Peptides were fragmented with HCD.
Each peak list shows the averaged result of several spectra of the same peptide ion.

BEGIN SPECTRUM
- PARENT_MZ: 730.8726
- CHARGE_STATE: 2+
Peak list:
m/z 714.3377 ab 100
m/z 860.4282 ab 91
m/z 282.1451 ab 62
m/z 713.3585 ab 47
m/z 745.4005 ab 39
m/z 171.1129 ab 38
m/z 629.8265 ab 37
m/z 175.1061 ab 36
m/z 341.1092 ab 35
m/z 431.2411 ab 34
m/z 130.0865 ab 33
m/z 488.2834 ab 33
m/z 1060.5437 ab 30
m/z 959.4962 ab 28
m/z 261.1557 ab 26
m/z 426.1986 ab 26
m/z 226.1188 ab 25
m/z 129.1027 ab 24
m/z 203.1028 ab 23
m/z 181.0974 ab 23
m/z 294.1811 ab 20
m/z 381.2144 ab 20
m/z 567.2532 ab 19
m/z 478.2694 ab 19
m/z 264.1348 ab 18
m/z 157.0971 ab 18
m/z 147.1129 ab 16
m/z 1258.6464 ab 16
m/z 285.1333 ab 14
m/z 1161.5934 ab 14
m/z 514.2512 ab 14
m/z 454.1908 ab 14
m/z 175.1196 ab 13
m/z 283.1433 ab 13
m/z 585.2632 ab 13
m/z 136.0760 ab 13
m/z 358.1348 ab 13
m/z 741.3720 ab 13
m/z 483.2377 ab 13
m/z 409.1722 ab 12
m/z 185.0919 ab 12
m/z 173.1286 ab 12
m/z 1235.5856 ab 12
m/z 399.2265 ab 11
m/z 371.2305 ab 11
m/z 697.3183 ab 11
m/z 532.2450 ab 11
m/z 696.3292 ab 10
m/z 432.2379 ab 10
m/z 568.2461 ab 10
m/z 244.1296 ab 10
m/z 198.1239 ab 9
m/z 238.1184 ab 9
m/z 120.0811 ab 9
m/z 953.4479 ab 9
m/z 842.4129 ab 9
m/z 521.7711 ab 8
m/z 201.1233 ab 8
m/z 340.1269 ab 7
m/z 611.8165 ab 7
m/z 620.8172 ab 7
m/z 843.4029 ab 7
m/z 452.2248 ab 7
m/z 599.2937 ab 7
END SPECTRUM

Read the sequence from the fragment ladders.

Neutral precursor mass: 1459.731 Da, from m/z 730.8726 at charge 2+.

The y series is read from the C-terminus and starts from water plus a proton (19.018):
y1 147.1129: +128.0951 = K
y2 294.1811: +147.0682 = F
y3 431.2411: +137.0600 = H
y? 745.4005: +314.1594 = a gap that fits K + W (order open)
y? 860.4282: +115.0277 = a gap consistent with D
y? 959.4962: +99.0680 = V
y? 1060.5437: +101.0475 = T
y? 1161.5934: +101.0497 = T
y? 1258.6464: +97.0530 = P
From the last y ion to the intact peptide (MH+): 202.09 = a gap that fits A + M, or C + V, or T + T (order open)

Together the steps give [202.09]PTTV[115.0277][314.1594]HFK, with each open stretch written as its mass.

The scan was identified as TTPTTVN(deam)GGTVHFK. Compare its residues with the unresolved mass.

- TT: calculated 202.095, observed 202.09
- N(deam): calculated 115.027, observed 115.0277
- GGTV: calculated 314.159, observed 314.1594
Total: 1459.731 Da calculated, 1459.731 Da from the precursor.

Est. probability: 99%
Fragment assignments:
147.1129 y1
294.1811 y2
431.2411 y3
745.4005 y7
860.4282 y8
959.4962 y9
1060.5437 y10
1161.5934 y11
1258.6464 y12
629.8265 y12++
203.1028 b2
129.1027 y1-H2O
130.0865 y1-NH3
842.4129 y8-H2O
843.4029 y8-NH3
521.7711 y10-H2O++
620.8172 y12-H2O++
185.0919 b2-H2O
282.1451 b3-H2O
175.1061 a2
173.1286 internal TV-CO
201.1233 internal TV
285.1333 internal HF
399.2265 internal PTTV
514.2512 internal PTTVN(deam)
120.0811 immonium F
283.1433 b3-H2O isotope
432.2379 y3 isotope